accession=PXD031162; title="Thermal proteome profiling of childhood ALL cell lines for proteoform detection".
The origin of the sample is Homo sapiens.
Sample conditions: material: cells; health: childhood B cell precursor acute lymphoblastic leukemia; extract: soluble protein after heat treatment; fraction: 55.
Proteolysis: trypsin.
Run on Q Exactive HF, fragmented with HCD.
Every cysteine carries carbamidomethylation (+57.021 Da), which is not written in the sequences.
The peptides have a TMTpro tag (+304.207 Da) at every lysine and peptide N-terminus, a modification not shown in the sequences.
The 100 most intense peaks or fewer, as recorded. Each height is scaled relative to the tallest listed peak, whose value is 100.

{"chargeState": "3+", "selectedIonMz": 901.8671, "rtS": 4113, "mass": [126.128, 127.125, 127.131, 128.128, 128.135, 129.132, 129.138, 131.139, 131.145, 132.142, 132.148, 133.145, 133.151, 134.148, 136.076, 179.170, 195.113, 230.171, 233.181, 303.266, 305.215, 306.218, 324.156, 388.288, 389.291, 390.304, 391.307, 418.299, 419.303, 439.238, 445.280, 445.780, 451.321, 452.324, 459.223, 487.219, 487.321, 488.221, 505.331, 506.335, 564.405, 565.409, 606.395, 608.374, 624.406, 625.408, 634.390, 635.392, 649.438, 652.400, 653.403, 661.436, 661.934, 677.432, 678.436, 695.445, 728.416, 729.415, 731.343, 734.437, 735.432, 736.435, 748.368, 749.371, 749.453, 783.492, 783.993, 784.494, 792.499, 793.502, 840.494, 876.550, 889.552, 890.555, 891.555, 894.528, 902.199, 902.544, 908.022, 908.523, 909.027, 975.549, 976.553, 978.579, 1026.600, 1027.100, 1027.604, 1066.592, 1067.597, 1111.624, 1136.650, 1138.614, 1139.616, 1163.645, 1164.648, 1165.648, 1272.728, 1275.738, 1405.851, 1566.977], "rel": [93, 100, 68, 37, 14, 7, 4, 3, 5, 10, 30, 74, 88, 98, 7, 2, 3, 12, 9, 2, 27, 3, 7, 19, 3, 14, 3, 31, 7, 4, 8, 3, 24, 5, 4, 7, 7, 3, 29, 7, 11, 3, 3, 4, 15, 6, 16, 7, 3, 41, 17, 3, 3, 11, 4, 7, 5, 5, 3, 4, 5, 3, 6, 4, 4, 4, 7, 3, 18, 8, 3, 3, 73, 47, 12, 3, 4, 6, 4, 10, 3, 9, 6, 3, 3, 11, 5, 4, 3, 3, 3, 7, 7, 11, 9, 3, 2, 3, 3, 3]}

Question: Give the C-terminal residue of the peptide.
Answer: The residue is lysine (K).

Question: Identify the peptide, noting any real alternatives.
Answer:
#1 ISFPPEYPFKPPMIK: almost certain, 99%

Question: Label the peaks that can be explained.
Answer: 126.128 reporter, 127.125 reporter, 127.131 reporter, 128.128 reporter, 128.135 reporter, 129.132 reporter, 129.138 reporter, 131.139 reporter, 131.145 reporter, 132.142 reporter, 132.148 reporter, 133.145 reporter, 133.151 reporter, 134.148 reporter, 136.076 imm. Y, 195.113 int PP, 305.215 tag ion, 306.218 tag ion iso1, 324.156 int PPE, 390.304 a1, 391.307 a1 iso1, 418.299 b1, 419.303 b1 iso1, 439.238 int PPMI, 445.280 y5^2, 445.780 y5^2 iso1, 451.321 y1, 452.324 y1 iso1, 487.219 int PPEY, 487.321 b2-H2O, 488.221 int PPEY iso1, 505.331 b2, 506.335 b2 iso1, 564.405 y2, 565.409 y2 iso1, 624.406 a3, 625.408 a3 iso1, 634.390 b3-H2O, 635.392 b3-H2O iso1, 652.400 b3, 653.403 b3 iso1, 661.436 y6^2, 661.934 y6^2 iso1, 677.432 y3-H2O, 678.436 y3-H2O iso1, 695.445 y3, 731.343 int PPEYPF, 749.453 b4, 783.492 y8^2, 783.993 y8^2 iso1, 784.494 y8^2 iso2, 792.499 y4, 793.502 y4 iso1, 840.494 int YPFK, 889.552 y5, 890.555 y5 iso1, 891.555 y5 iso2, 908.022 b10^2, 975.549 b6, 976.553 b6 iso1, 1026.600 y12^2, 1066.592 int PEYPFK, 1067.597 int PEYPFK iso1, 1138.614 b7, 1139.616 b7 iso1

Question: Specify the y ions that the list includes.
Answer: y1, y2, y3, y4, y5, y6, y8 and y12.

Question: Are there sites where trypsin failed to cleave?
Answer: None.

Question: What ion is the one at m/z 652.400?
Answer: The peak at m/z 652.400 is the ion b3, which here means the first 3 residues (ISF), charge 1+.

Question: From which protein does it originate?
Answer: Ubiquitin/ISG15-conjugating enzyme E2 L6 (UBE2L6, O14933), residues 55 to 69.